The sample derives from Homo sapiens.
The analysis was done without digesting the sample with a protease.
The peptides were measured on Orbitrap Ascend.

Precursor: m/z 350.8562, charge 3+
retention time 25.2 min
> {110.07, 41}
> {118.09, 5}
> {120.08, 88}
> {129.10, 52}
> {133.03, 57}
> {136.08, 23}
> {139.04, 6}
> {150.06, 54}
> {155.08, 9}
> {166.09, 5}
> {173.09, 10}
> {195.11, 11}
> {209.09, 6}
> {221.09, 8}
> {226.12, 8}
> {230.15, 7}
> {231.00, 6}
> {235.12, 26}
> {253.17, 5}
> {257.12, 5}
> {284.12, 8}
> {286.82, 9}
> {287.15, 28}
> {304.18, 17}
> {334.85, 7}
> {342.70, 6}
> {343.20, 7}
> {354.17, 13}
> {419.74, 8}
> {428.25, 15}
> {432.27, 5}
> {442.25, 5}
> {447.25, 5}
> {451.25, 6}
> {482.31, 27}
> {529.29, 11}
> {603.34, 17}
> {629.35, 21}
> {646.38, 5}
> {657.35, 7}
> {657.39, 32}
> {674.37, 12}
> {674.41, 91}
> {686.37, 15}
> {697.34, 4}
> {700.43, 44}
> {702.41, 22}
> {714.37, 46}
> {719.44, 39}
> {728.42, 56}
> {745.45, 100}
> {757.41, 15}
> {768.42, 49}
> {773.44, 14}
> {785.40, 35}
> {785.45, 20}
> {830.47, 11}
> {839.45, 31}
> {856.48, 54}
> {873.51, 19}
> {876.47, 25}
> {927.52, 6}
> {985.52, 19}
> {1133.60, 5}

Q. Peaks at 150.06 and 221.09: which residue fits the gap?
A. Observed difference: 71.03. Matching residue: alanine (A). Residue mass: 71.04.

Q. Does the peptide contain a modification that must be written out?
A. No.

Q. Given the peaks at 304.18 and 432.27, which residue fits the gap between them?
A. For a gap of 128.09, the match is lysine (K), with residue mass 128.09.

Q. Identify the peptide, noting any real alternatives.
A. {"FRKNGVQAM": "99%"}

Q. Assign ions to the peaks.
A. a_6 (674.41); imm. F (120.08); y_1 (150.06); b_2-NH3 (287.15); b_6 (702.41); b_2 (304.18); b_5 (603.34); b_4-NH3 (529.29); b_7 (830.47); y_2 (221.09); b_6-NH3^2 (343.20); b_6-H2O^2 (342.70); b_8^2 (451.25); b_8-H2O^2 (442.25); b_3 (432.27)

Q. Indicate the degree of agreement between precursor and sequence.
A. Expected m/z 350.8553; deviation +2.6 ppm.

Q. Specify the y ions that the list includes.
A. y1 and y2.